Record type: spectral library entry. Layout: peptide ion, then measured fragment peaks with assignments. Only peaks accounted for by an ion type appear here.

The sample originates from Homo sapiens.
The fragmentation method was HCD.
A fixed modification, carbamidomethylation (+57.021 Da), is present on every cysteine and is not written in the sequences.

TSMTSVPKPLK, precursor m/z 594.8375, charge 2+
129.103:20 "y1-H2O+"
130.087:8 "y1-NH3+"
147.113:16 "y1+"
161.092:20 "a2+"
171.077:8 "b2-H2O+"
183.150:7 "internal-PL-CO"
189.087:27 "b2+"
191.085:4 "internal-SM-CO"
197.129:1 "internal-VP"
205.101:8 "internal-MT-CO"
211.145:9 "internal-PL"
215.086:3 "internal-MT-H2O"
219.080:2 "internal-SM"
226.155:50 "internal-PK"
233.096:13 "internal-MT"
260.197:4 "y2+"
302.117:27 "b3-H2O+"
320.128:7 "b3+"
325.225:2 "internal-VPK"
339.239:13 "y3-H2O+"
357.250:82 "y3+"
403.165:5 "b4-H2O+"
421.177:2 "b4+"
435.278:4 "y8++"
436.293:13 "internal-PKPL"
485.345:6 "y4+"
490.198:4 "b5-H2O+"
491.793:4 "y9-H2O++"
500.796:7 "y9++"
582.399:100 "y5+"
589.265:4 "b6-H2O+"
681.469:22 "y6+"
768.500:47 "y7+"
851.540:1 "y8-H2O+"
869.548:56 "y8+"
1000.591:21 "y9+"
Match confidence: 0.99

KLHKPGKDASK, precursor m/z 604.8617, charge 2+
110.072:16 "imm. H"
129.102:42 "y1-H2O+"
130.087:5 "y1-NH3+"
147.113:9 "y1+"
216.134:3 "y2-H2O+"
224.176:3 "b2-H2O+"
234.144:9 "y2+"
242.187:7 "b2+"
251.150:8 "internal-LH"
266.161:33 "internal-HK"
283.178:2 "internal-KPG"
305.182:16 "y3+"
351.248:2 "a3+"
361.234:10 "b3-H2O+"
379.245:29 "b3+"
415.740:2 "y8++"
420.210:6 "y4+"
469.240:5 "internal-PGKDA"
475.266:8 "y9-H2O++"
484.270:43 "y9++"
507.340:36 "b4+"
522.797:1 "b10-H2O++"
523.296:2 "b10-NH3++"
531.807:9 "b10++"
540.812:37 "y10++"
548.308:2 "y5+"
556.275:2 "internal-PGKDAS"
595.855:40 "prec-H2O++"
684.367:12 "y7-H2O+"
702.378:100 "y7+"
812.465:3 "y8-H2O+"
830.472:31 "y8+"
904.543:9 "b8+"
949.522:2 "y9-H2O+"
967.531:19 "y9+"
975.570:7 "b9+"
1062.600:5 "b10+"
1080.620:11 "y10+"
Match confidence: 0.99

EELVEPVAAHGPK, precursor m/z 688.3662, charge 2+
110.072:10 "imm. H"
129.102:36 "y1-H2O+"
130.087:13 "y1-NH3+"
147.113:14 "y1+"
226.156:5 "y2-H2O+"
231.098:12 "a2+"
241.082:30 "b2-H2O+"
242.151:8 "internal-VAA"
244.166:22 "y2+"
259.093:58 "b2+"
301.187:7 "y3+"
326.172:21 "internal-VEP"
354.167:36 "b3-H2O+"
372.177:25 "b3+"
425.243:9 "internal-VEPV"
438.247:11 "y4+"
444.239:8 "y9-H2O++"
509.285:8 "y5+"
580.326:9 "y6+"
776.445:100 "y8+"
887.471:14 "y9-H2O+"
905.484:41 "y9+"
1004.551:14 "y10+"
Match confidence: 0.99